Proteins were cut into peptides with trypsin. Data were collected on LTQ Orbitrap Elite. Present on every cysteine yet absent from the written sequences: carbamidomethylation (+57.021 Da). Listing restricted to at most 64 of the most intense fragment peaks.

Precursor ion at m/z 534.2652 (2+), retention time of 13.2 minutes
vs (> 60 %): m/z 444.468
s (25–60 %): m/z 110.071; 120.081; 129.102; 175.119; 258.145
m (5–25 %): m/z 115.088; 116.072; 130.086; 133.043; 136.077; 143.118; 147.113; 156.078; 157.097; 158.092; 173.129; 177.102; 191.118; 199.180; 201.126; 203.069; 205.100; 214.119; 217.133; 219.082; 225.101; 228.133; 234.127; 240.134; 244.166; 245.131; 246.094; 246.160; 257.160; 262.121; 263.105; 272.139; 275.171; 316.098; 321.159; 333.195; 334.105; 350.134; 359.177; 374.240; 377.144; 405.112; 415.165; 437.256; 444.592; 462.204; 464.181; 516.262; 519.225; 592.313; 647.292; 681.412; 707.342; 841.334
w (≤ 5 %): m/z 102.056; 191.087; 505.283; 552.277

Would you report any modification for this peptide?
No, there is none to report.

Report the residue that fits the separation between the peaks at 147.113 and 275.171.
A gap of 128.058 fits glutamine (Q), residue mass 128.059.

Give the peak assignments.
120.081: imm(F)
129.102: a2
130.086: y1-17
147.113: y1
157.097: b2
214.119: b3
257.160: y2-18
258.145: y2-17
262.121: internal GGF
275.171: y2
316.098: internal DSM-18
334.105: internal DSM
350.134: internal FDS
359.177: internal MVQ
374.240: y3
377.144: internal GGFD
505.283: y4
592.313: y5
707.342: y6

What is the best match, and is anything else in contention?
VGGFDSMVQK (99%)

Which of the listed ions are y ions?
y1, y2, y3, y4, y5 and y6.

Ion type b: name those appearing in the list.
b2 and b3.

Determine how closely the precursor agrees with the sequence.
Error +3.9 ppm vs. calculated m/z 534.2631.

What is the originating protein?
Sodium/glucose cotransporter 4 (CSKR_113533, A0A8T1M823, Clonorchis sinensis), residues 209 to 218 (shared; other genes: 1).